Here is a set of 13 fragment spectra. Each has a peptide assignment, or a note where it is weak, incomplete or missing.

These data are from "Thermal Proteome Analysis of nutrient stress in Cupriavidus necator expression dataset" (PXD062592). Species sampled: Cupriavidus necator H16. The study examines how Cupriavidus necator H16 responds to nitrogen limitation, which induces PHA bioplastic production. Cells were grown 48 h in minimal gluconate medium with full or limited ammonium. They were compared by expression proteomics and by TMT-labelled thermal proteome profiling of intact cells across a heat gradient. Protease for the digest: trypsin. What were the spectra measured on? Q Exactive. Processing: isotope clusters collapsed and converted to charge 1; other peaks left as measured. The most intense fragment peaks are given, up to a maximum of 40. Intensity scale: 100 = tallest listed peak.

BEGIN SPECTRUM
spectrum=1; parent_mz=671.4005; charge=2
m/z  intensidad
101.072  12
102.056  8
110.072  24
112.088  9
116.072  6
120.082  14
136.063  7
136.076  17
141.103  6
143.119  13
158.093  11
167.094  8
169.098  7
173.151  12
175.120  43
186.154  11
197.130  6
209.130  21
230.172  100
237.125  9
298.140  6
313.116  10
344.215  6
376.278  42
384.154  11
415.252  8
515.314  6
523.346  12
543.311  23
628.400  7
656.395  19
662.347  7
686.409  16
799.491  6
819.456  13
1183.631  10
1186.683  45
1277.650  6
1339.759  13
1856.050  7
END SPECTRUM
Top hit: [TMT6plex]-GGAQIYFK[TMT6plex]
Certainty: secure
Calculated mass: 1340.7858 Da
Cleavages seen: 6 of 7
Protein match: Tryptophan synthase beta chain (trpB, Q0K8H5)
Residues: 72-79
Measured neutral mass: 1340.786 Da
Interpreted peaks:
  101.07 Q immonium
  120.08 F immonium
  136.08 Y immonium
  230.17 tag ion
  344.22 b2
  376.28 y1
  415.25 b3
  515.31 a4
  523.35 y2
  543.31 b4
  628.40 a5
  656.40 b5
  686.41 y3
  799.49 y4
  819.46 b6

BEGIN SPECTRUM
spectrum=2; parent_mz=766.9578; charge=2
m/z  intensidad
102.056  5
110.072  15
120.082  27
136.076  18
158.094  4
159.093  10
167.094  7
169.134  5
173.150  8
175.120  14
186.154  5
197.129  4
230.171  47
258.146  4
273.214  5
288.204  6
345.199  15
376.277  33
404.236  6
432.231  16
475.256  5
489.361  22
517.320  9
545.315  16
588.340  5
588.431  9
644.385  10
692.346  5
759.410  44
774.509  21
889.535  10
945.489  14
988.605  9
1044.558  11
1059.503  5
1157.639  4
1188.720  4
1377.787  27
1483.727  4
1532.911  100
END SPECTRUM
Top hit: [TMT6plex]-DSIVDWVLK[TMT6plex]
Certainty: secure
Calculated mass: 1531.9016 Da
Cleavages seen: 8 of 8
Protein match: Fumarate hydratase class I (fumA, Q0K8Q6)
Residues: 167-175
Measured neutral mass: 1531.901 Da
Interpreted peaks:
  159.09 W immonium
  230.17 tag ion
  345.20 b1
  376.28 y1
  404.24 a2
  432.23 b2
  489.36 y2
  517.32 a3
  545.32 b3
  588.43 y3
  644.39 b4
  759.41 b5
  774.51 y4
  889.54 y5
  945.49 b6
  988.61 y6
  1044.56 b7
  1157.64 b8
  1188.72 y8
  1532.91 parent

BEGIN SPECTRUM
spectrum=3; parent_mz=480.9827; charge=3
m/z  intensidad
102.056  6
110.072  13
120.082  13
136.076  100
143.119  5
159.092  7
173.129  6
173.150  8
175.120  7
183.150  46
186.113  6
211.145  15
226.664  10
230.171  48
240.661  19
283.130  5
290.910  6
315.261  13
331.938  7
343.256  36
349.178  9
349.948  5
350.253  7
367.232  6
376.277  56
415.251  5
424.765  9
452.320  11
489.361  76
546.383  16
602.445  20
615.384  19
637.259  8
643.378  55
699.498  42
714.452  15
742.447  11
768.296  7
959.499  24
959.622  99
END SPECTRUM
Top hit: [TMT6plex]-IHYVPILK[TMT6plex]
Certainty: secure
Calculated mass: 1439.9270 Da
Cleavages seen: 7 of 7
Protein match: Beta protein (H16_A0011, Q0KFQ8)
Residues: 51-58
Measured neutral mass: 1439.926 Da
Interpreted peaks:
  110.07 H immonium
  136.08 Y immonium
  183.15 PI-CO internal
  211.15 PI internal
  230.17 tag ion
  240.66 b2^2
  315.26 a1
  343.26 b1
  350.25 y4^2
  376.28 y1
  452.32 a2
  489.36 y2
  602.45 y3
  615.38 a3
  643.38 b3
  699.50 y4
  714.45 a4
  742.45 b4

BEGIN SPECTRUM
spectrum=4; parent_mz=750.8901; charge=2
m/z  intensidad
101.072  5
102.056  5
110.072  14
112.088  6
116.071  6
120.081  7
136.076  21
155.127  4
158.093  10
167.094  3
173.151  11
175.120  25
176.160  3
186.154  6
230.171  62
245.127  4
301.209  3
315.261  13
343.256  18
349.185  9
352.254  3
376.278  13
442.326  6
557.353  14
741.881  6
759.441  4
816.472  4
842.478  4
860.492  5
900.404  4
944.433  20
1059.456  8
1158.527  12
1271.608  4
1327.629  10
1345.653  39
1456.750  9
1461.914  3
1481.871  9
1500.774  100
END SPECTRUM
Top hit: [TMT6plex]-LVDTTTYESSR
Certainty: secure
Calculated mass: 1499.7670 Da
Cleavages seen: 7 of 10
Protein match: Ferredoxin--NADP reductase 1 (H16_A1199, Q0KCD1)
Residues: 290-300
Measured neutral mass: 1499.766 Da
Interpreted peaks:
  102.06 E immonium
  112.09 R-NH3 immonium
  136.08 Y immonium
  158.09 y1-NH3
  175.12 y1
  230.17 tag ion
  245.13 y2-NH3
  315.26 a1
  343.26 b1
  349.19 y3
  442.33 b2
  557.35 b3
  741.88 parent-H2O^2
  759.44 b5
  842.48 b6-H2O
  860.49 b6
  944.43 y8
  1059.46 y9
  1158.53 y10
  1500.77 parent

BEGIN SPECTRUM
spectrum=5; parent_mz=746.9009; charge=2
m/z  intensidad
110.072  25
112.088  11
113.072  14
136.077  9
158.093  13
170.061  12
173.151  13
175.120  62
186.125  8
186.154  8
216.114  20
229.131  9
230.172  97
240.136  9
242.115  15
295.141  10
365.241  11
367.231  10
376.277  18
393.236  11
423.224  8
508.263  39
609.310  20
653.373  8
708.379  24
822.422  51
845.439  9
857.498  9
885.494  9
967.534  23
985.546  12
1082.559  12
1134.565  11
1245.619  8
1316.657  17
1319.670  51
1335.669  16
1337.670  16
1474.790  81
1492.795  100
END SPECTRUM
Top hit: [TMT6plex]-YDTVNP[Oxidation]QALAR
Certainty: favoured
Measured neutral mass: 1491.787 Da
Interpreted peaks:
  112.09 R-NH3 immonium
  136.08 Y immonium
  158.09 y1-NH3
  175.12 y1
  229.13 y2-NH3
  230.17 tag ion
  365.24 a1
  393.24 b1
  508.26 b2
  609.31 b3
  708.38 b4
  822.42 b5
  967.53 y9-H2O
  985.55 y9
  1082.56 y10-H2O
  1134.57 b8
  1492.80 parent

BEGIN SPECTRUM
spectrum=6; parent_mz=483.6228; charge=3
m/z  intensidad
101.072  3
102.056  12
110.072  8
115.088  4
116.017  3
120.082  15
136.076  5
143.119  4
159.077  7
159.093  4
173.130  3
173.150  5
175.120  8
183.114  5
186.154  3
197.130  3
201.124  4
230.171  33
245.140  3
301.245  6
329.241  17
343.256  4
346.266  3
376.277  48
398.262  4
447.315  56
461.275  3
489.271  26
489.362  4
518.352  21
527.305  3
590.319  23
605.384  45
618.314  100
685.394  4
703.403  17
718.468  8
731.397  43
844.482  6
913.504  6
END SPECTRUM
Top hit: [TMT6plex]-VC[Carbamidomethyl]EILSAAK[TMT6plex]
Certainty: secure
Calculated mass: 1447.8474 Da
Cleavages seen: 8 of 8
Measured neutral mass: 1447.847 Da
Interpreted peaks:
  102.06 E immonium
  159.08 SA internal
  173.13 LS-CO internal
  183.11 LS-H2O internal
  201.12 LS internal
  230.17 tag ion
  301.25 a1
  329.24 b1
  376.28 y1
  447.32 y2
  461.28 a2
  489.27 b2
  518.35 y3
  590.32 a3
  605.38 y4
  618.31 b3
  703.40 a4
  718.47 y5
  731.40 b4
  844.48 b5
  913.50 b6-H2O

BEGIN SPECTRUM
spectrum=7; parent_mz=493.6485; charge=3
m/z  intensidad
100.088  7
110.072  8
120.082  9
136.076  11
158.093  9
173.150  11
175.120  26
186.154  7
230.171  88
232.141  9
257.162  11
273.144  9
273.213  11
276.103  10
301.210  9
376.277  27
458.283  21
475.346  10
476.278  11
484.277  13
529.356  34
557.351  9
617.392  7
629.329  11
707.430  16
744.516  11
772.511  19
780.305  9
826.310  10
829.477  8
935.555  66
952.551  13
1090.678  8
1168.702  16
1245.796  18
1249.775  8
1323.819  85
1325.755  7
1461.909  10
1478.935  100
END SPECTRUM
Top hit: [TMT6plex]-AK[TMT6plex]NPSFK[TMT6plex]
Certainty: outside chance
Measured neutral mass: 1477.924 Da
Interpreted peaks:
  120.08 F immonium
  230.17 tag ion
  273.21 a1
  301.21 b1
  376.28 y1
  707.43 y4
  744.52 a3
  772.51 b3
  1478.94 parent

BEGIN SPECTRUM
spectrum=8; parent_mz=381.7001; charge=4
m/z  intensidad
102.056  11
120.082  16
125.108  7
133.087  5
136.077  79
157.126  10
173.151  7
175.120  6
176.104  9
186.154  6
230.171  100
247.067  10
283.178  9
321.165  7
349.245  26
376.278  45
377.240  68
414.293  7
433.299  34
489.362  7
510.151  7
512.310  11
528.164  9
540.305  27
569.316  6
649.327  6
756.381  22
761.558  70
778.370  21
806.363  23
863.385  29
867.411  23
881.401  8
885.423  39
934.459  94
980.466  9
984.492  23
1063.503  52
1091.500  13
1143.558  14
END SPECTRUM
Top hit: [TMT6plex]-FYVEGVEGK[TMT6plex] and a calcium ion in place of two protons (+37.947 Da), position not fixed by the fragments
Certainty: probable
Protein match: ABC-type transporter, periplasmic component (H16_A0935, Q0KD40)
Residues: 370-378
Measured neutral mass: 1522.771 Da
Interpreted peaks:
  102.06 E immonium
  120.08 F immonium
  136.08 Y immonium
  230.17 tag ion
  349.25 a1
  376.28 y1
  377.24 b1
  433.30 y2
  512.31 a2
  540.31 b2
  778.37 a4
  806.36 b4
  863.39 b5
  867.41 y6-H2O
  885.42 y6
  984.49 y7
  1063.50 a7
  1091.50 b7

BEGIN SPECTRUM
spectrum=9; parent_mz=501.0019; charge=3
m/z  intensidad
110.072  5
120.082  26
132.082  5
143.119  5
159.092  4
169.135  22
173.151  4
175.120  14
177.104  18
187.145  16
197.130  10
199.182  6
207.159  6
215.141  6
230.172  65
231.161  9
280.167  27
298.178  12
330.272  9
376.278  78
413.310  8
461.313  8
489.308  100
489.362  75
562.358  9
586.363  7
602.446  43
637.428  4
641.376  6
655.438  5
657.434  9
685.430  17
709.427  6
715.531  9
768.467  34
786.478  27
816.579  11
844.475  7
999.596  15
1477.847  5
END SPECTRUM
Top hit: K[TMT6plex]MPVTILLK[TMT6plex]
Certainty: probable
Calculated mass: 1499.9879 Da
Cleavages seen: 7 of 8
Protein match: DNA-directed RNA polymerase subunit beta (rpoB, Q0K606)
Residues: 206-214
Measured neutral mass: 1499.984 Da
Interpreted peaks:
  169.14 PV-CO internal
  187.15 TI-CO internal
  197.13 PV internal
  215.14 TI internal
  230.17 tag ion
  280.17 PVT-H2O internal
  298.18 PVT internal
  330.27 a1
  376.28 y1
  461.31 a2
  489.31 b2
  489.36 y2
  586.36 b3
  602.45 y3
  637.43 PVTILL internal
  657.43 a4
  685.43 b4
  715.53 y4
  768.47 b5-H2O
  786.48 b5
  816.58 y5

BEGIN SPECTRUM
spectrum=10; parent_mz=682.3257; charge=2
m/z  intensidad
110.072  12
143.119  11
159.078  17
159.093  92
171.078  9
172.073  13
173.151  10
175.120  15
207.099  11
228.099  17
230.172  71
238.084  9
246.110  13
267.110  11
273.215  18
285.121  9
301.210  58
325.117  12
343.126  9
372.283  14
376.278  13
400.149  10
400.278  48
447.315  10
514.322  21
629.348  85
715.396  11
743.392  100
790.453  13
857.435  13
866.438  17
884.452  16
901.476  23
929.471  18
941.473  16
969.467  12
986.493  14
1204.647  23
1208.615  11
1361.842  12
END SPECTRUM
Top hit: [TMT6plex]-AVNDNWGNGTS
Certainty: secure
Calculated mass: 1362.6367 Da
Cleavages seen: 8 of 10
Protein match: OmpA family protein (H16_A0788, Q0KDI6)
Residues: 31-41
Measured neutral mass: 1362.637 Da
Interpreted peaks:
  159.08 GT internal
  159.09 W immonium
  172.07 GN internal
  207.10 y2
  230.17 tag ion
  246.11 y3-H2O
  273.22 a1
  301.21 b1
  372.28 a2
  400.28 b2
  514.32 b3
  629.35 b4
  715.40 a5
  743.39 b5
  901.48 a6
  929.47 b6
  969.47 b7-NH3
  986.49 b7

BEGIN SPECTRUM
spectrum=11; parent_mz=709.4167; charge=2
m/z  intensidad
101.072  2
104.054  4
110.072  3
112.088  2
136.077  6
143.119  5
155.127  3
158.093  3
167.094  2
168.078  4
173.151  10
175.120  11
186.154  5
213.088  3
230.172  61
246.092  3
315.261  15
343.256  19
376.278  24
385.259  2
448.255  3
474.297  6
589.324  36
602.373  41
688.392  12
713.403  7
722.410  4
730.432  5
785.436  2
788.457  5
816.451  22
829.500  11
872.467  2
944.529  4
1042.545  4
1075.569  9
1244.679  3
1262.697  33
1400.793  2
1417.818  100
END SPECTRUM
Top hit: [TMT6plex]-IMDVQPEK[TMT6plex]
Certainty: probable
Calculated mass: 1416.8052 Da
Cleavages seen: 6 of 7
Protein match: Fructose-1,6-bisphosphatase class 1 1 (fbp1, Q0KCY0)
Residues: 302-309
Measured neutral mass: 1416.819 Da
Interpreted peaks:
  101.07 Q immonium
  104.05 M immonium
  230.17 tag ion
  315.26 a1
  343.26 b1
  376.28 y1
  474.30 b2
  589.32 b3
  602.37 y3
  688.39 b4
  713.40 y4-NH3
  730.43 y4
  788.46 a5
  816.45 b5
  829.50 y5
  944.53 y6
  1042.55 b7
  1075.57 y7
  1417.82 parent

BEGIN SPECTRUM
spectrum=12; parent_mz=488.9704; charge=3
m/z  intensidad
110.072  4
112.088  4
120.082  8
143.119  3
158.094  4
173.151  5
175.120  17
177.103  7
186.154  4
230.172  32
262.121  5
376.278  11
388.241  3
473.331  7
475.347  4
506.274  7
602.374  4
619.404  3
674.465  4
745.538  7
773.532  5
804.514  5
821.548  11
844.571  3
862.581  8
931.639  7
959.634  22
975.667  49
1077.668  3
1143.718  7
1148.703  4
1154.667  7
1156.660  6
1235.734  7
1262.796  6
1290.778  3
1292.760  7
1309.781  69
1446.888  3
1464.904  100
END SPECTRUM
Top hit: [TMT6plex]-SATIK[TMT6plex]PSFR
Certainty: secure
Calculated mass: 1463.8866 Da
Cleavages seen: 6 of 8
Protein match: OmpA family protein (H16_A2944, Q0K7K1)
Residues: 111-119
Measured neutral mass: 1463.889 Da
Interpreted peaks:
  112.09 R-NH3 immonium
  120.08 F immonium
  158.09 y1-NH3
  175.12 y1
  230.17 tag ion
  388.24 b2
  506.27 y4
  602.37 b4
  931.64 a5
  959.63 b5
  1077.67 y7
  1143.72 b7
  1148.70 y8
  1262.80 a8
  1290.78 b8
  1464.90 parent

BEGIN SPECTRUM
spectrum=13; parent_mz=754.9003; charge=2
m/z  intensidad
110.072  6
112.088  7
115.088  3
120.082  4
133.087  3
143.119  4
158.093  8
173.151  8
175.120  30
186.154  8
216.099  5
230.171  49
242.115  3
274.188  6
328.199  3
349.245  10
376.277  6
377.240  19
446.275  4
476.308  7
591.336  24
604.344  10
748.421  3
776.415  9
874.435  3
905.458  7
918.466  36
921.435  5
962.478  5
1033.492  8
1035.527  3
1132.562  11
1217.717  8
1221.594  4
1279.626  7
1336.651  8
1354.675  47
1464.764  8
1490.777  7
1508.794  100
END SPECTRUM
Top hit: [TMT6plex]-FVDGQEGTTGLR
Certainty: secure
Calculated mass: 1507.7834 Da
Cleavages seen: 9 of 11
Protein match: N-acetyl-gamma-glutamyl-phosphate reductase (argC1, Q0KF49)
Residues: 6-17
Measured neutral mass: 1507.786 Da
Interpreted peaks:
  112.09 R-NH3 immonium
  120.08 F immonium
  158.09 y1-NH3
  175.12 y1
  230.17 tag ion
  328.20 y3-NH3
  349.25 a1
  377.24 b1
  446.28 y4
  476.31 b2
  591.34 b3
  604.34 y6
  748.42 a5
  776.42 b5
  905.46 b6
  918.47 y9
  962.48 b7
  1033.49 y10
  1132.56 y11
  1221.59 b10
  1508.79 parent